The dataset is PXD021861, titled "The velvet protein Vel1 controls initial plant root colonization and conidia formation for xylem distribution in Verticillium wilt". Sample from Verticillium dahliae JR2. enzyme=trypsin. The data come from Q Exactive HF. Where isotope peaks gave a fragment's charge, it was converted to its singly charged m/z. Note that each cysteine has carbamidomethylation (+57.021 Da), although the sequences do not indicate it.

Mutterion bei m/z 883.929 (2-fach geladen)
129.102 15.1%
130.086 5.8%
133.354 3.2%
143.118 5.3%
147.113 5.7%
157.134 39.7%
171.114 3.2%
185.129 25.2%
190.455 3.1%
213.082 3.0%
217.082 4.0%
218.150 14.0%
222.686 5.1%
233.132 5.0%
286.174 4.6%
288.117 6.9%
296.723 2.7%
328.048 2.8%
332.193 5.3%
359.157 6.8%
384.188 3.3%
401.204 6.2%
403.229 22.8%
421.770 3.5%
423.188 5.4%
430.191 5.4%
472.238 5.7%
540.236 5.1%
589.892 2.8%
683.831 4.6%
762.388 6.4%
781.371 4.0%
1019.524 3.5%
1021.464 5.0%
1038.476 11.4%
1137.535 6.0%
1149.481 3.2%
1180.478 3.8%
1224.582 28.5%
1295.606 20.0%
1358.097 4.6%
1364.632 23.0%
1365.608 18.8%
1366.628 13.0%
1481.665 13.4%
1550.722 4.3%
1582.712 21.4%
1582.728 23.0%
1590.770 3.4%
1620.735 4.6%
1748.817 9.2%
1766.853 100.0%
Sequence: AITDAASVQEQLDANAK with a sodium ion in place of a proton (+21.982 Da); the site is not settled
How sure: fairly high, 90%
Protein's organism: Verticillium dahliae
Observed mass: 1765.843 Da
Labelled peaks: precursor at 1766.853, a(2) at 157.134, y(11) at 1224.582, b(2) at 185.129, y(15) at 1582.728, b(13) at 1364.632, y(4) at 403.229, y(12) at 1295.606, y(1)-H2O at 129.102, y(2) at 218.150, y(14) at 1481.665, y(9) at 1038.476, int(TDA) at 288.117, int(TDAA) at 359.157, b(4) at 401.204, y(10) at 1137.535, y(1)-NH3 at 130.086, y(1) at 147.113, b(5) at 472.238, y(3) at 332.193, y(5) at 540.236, y(9)-NH3 at 1021.464, y(13) 2+ at 683.831, b(16) at 1620.735, b(3) at 286.174, int(TD) at 217.082, y(7) at 781.371